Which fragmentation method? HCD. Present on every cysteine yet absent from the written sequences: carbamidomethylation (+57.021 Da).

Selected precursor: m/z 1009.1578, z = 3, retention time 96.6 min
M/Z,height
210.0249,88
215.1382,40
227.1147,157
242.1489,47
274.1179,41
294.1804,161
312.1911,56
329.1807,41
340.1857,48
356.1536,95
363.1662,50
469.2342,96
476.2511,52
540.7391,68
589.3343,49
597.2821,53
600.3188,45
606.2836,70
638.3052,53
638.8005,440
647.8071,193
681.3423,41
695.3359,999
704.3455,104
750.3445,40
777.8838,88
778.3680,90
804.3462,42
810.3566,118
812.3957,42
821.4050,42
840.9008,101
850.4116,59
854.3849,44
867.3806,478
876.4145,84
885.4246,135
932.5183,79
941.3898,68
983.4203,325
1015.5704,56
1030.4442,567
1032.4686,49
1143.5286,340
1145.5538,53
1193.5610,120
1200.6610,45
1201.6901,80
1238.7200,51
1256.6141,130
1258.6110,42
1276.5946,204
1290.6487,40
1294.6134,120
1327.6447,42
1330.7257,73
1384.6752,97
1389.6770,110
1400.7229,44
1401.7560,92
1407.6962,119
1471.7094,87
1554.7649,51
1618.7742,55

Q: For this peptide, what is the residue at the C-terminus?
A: The residue is alanine (A).

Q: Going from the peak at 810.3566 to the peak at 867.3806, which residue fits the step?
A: The gap comes to 57.0240. The residue that fits is glycine (G), residue mass 57.0215.

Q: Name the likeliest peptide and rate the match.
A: MGQLAHSEEPLTIFSGALLYGDPELEHA 99%

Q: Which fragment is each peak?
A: int LT (215.1382), y(2) (227.1147), int QL (242.1489), int PLT-H2O (294.1804), int PLT (312.1911), int SGAL (329.1807), int EPL (340.1857), y(3) (356.1536), int FSGA (363.1662), y(4) (469.2342), b(10)++ (540.7391), b(11)++ (597.2821), int PELEH (606.2836), b(6) (638.3052), b(12)-H2O++ (638.8005), b(12)++ (647.8071), y(6) (695.3359), b(13)++ (704.3455), b(14)++ (777.8838), y(7) (810.3566), b(15)-H2O++ (812.3957), b(15)++ (821.4050), b(16)-H2O++ (840.9008), b(8) (854.3849), y(8) (867.3806), b(17)-H2O++ (876.4145), b(17)++ (885.4246), b(9) (983.4203), y(9) (1030.4442), y(10) (1143.5286), b(11) (1193.5610), y(11) (1256.6141), b(12)-H2O (1276.5946), b(12) (1294.6134), y(12) (1327.6447), y(13) (1384.6752), b(13)-H2O (1389.6770), b(13) (1407.6962), y(14) (1471.7094), b(14) (1554.7649), y(15) (1618.7742)

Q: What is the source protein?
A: EMILIN-1 (EMILIN1, Q9Y6C2), residues 989 to 1016.

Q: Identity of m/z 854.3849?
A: Peak m/z 854.3849 -> b(8): the first 8 residues (MGQLAHSE), charge 1+.

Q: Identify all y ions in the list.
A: y2, y3, y4, y6, y7, y8, y9, y10, y11, y12, y13, y14 and y15.